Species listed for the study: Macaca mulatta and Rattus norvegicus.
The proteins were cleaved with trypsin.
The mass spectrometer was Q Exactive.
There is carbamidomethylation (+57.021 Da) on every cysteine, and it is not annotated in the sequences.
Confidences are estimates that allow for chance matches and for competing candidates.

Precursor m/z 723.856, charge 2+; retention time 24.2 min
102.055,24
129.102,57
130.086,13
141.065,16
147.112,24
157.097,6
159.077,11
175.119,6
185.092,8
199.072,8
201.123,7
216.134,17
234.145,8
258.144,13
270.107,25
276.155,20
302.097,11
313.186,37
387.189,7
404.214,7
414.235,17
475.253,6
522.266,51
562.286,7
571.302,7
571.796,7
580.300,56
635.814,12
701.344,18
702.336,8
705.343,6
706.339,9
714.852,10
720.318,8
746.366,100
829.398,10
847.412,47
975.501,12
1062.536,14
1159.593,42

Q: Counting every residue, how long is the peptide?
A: It contains 14 residues.

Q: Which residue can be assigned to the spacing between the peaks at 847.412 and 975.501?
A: With a residue mass of 128.095, lysine (K) matches the gap of 128.089.

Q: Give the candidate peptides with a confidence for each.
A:
1. ASEPSKTPSSAQEK (confident, 99%)

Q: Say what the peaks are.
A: Imm-E at 102.055; y1-H2O at 129.102; y1-NH3 at 130.086; b2-H2O at 141.065; y1 at 147.112; int(PS-CO) at 157.097; b2 at 159.077; int(PS) at 185.092; int(SK) at 216.134; y2-H2O at 258.144; b3-H2O at 270.107; y2 at 276.155; int(PSK) at 313.186; y3-NH3 at 387.189; y3 at 404.214; int(PSKT) at 414.235; y4 at 475.253; y5 at 562.286; y11++ at 580.300; y12-H2O++ at 635.814; b7 at 701.344; precursor-H2O++ at 714.852; y7 at 746.366; y8-H2O at 829.398; y8 at 847.412; y9 at 975.501; y10 at 1062.536; y11 at 1159.593